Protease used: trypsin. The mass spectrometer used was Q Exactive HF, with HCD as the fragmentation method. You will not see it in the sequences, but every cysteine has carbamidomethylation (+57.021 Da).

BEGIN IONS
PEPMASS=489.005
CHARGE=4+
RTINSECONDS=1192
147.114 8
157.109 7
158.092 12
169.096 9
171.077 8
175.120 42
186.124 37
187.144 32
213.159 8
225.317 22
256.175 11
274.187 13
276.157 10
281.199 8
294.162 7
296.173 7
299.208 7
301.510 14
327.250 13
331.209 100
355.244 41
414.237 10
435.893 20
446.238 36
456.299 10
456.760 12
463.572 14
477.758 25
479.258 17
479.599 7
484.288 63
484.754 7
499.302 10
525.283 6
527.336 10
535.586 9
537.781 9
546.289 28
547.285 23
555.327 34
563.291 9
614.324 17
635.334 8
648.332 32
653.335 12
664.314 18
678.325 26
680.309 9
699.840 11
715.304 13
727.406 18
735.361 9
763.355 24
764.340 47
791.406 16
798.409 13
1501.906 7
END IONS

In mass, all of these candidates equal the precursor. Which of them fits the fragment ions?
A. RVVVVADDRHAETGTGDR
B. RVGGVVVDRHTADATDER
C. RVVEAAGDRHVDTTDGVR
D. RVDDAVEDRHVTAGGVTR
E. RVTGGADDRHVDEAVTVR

C
Matched b and y ion counts: 3 for A, 2 for B, 19 for C, 2 for D and 3 for E.

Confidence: very strong
Fragment annotation: 175.120 (y1); 274.187 (y2); 331.209 (y3); 446.238 (y4); 547.285 (y5); 648.332 (y6); 763.355 (y7); 664.314 (y12(2+)); 699.840 (y13(2+)); 735.361 (y14(2+)); 256.175 (b2); 355.244 (b3); 484.288 (b4); 555.327 (b5); 798.409 (b8); 477.758 (b9(2+)); 546.289 (b10(2+)); 653.335 (b12(2+)); 435.893 (b12(3+)); 157.109 (y1-18); 158.092 (y1-17); 537.781 (b10-17(2+)); 327.250 (a3); 484.754 (precursor-17(4+))